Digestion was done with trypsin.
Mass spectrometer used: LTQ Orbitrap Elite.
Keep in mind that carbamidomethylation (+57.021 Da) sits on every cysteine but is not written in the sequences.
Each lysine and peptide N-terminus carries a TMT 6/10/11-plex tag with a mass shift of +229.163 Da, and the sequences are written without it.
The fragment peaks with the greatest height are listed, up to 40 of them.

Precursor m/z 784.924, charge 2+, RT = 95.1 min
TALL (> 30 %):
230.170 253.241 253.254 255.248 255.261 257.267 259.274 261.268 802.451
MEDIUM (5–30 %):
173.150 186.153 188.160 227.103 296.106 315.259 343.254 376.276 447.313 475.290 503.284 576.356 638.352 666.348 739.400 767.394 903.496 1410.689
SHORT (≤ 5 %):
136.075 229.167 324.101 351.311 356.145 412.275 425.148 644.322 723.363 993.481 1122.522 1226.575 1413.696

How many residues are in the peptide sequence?
Length: 9 residues.

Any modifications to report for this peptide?
Nope.

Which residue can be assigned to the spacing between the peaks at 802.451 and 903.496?
Measured gap 101.045 versus residue mass 101.048: a match to threonine (T).

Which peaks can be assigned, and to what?
376.28  y1+
447.31  y2+
576.36  y3+
802.45  y5+
903.50  y6+
343.25  b1+
503.28  b2+
666.35  b3+
767.39  b4+
993.48  b6+
1122.52  b7+
315.26  a1+
475.29  a2+
638.35  a3+
739.40  a4+
356.15  internal-PEE
425.15  internal-CYT
136.08  imm(Y)
230.17  tag ion

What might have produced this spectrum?
ICYTPEEAK
Confidence in the match: 0.99

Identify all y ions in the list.
y1, y2, y3, y5 and y6.